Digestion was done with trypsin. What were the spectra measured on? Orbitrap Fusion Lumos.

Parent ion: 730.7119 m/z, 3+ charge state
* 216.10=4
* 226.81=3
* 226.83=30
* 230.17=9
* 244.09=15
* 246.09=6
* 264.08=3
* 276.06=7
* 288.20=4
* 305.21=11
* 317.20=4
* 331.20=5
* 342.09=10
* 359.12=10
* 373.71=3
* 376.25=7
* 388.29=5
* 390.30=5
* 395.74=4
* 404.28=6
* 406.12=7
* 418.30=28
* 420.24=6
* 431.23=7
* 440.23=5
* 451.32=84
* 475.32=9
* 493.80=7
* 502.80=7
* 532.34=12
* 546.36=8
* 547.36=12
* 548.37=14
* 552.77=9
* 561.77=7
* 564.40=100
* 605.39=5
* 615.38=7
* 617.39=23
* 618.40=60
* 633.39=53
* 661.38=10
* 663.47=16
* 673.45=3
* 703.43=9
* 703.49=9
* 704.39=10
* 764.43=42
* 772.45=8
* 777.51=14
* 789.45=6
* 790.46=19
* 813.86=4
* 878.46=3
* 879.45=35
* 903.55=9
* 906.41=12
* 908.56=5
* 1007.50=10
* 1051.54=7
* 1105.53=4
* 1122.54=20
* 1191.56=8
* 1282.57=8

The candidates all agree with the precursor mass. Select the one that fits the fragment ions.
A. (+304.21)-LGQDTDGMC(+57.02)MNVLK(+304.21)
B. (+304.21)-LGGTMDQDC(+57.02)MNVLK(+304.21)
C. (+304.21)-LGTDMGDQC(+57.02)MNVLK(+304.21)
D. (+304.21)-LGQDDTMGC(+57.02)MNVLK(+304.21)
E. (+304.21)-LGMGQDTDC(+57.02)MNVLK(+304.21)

Candidate B. Matched ions (b and y): 9 for A, 14 for B, 10 for C, 9 for D and 10 for E.

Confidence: 99%
Interpreted peaks:
- 216.10: int GGT
- 244.09: int DQ
- 246.09: int MN
- 276.06: int DC(+57.02)
- 305.21: tag ion
- 359.12: int DQD
- 390.30: a1
- 406.12: int C(+57.02)MN
- 418.30: b1
- 451.32: y1
- 475.32: b2
- 532.34: b3
- 564.40: y2
- 605.39: a4
- 615.38: b4-H2O
- 633.39: b4
- 663.47: y3
- 764.43: b5
- 777.51: y4
- 879.45: b6
- 908.56: y5
- 1007.50: b7
- 1122.54: b8
- 1282.57: b9